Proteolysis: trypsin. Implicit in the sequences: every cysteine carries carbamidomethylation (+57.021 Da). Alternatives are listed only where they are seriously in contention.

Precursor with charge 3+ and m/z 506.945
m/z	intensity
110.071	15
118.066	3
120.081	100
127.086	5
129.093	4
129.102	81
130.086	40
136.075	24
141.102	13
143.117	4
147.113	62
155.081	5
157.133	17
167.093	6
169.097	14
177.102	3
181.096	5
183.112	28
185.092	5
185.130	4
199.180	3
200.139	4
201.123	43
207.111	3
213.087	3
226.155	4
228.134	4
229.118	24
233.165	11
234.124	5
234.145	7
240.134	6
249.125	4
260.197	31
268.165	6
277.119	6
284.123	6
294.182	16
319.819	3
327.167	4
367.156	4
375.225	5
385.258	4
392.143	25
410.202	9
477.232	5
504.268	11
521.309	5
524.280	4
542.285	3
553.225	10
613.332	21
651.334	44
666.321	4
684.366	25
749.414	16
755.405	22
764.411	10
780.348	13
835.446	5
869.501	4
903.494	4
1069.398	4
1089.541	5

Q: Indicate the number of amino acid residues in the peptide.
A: The peptide is 14 residues long.

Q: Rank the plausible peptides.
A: KPTQSAAAIFEDIK
How sure: very strong, 99%

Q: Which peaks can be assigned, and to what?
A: [(120.081, "imm. F"), (129.102, "y1-H2O"), (130.086, "y1-NH3"), (147.113, "y1"), (157.133, "int. AI-CO"), (185.130, "int. AI"), (201.123, "int. DI-CO"), (226.155, "b2"), (228.134, "b4^2"), (229.118, "int. DI"), (249.125, "int. FE-CO"), (260.197, "y2"), (277.119, "int. FE"), (327.167, "int. PTQ"), (375.225, "y3"), (392.143, "int. FED"), (504.268, "y4"), (524.280, "b5-H2O"), (613.332, "b6"), (651.334, "y5"), (684.366, "b7"), (755.405, "b8"), (764.411, "y6"), (835.446, "y7")]

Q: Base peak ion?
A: The signal at m/z 120.081 corresponds to imm. F, namely the immonium ion of phenylalanine.

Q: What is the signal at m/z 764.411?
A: The ion at m/z 764.411 is y6, corresponding to the last 6 residues (IFEDIK), charge 1+.